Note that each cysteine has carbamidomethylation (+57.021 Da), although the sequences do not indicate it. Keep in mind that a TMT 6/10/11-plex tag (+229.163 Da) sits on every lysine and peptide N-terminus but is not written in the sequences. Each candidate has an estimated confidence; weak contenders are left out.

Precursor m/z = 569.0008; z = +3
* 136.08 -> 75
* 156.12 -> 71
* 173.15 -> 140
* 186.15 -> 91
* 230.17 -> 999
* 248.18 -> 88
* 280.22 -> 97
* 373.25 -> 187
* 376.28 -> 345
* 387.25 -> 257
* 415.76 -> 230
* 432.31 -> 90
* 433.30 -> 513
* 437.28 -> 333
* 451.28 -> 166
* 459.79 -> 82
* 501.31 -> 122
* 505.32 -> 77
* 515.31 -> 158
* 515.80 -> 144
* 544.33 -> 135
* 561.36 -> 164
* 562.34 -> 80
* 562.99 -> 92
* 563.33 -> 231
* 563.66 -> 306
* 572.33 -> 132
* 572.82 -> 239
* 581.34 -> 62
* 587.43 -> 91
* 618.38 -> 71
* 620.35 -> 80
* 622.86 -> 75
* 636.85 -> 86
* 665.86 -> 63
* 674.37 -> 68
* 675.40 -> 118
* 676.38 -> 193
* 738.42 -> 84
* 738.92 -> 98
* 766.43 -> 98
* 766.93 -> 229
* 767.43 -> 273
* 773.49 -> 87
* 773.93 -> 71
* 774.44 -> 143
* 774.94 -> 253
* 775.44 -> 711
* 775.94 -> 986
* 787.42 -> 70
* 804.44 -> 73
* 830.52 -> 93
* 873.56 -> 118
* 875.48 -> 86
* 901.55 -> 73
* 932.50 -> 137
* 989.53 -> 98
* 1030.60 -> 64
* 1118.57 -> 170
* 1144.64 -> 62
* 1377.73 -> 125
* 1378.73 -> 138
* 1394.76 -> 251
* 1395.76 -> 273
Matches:
1. KGQ[Deamidated]GAQN[Deamidated]QGK (confidence 75%)
2. KGQ[Deamidated]GAQ[Deamidated]NQGK (confidence 20%)
3. KGQ[Deamidated]GAQNQ[Deamidated]GK (confidence 5%)
Precursor neutral mass: 1703.981 Da
Annotated peaks, assuming the first: 376.28 y1, 433.30 y2, 561.36 y3, 676.38 y4, 804.44 y5, 875.48 y6, 932.50 y7, 1118.57 y9, 587.43 b1, 773.49 b3, 387.25 b3++, 830.52 b4, 415.76 b4++, 901.55 b5, 451.28 b5++, 515.31 b6++, 1144.64 b7, 572.82 b7++, 636.85 b8++, 544.33 y3-NH3, 787.42 y5-NH3, 873.56 a5, 562.99 parent-H2O+++, 563.33 parent-NH3+++, 230.17 whole tag, 515.80 b6++ M+1, 563.66 parent-NH3+++ M+1

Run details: Organism: Mus musculus. The sample: strain: C57BL/6J; material: pancreatic islets.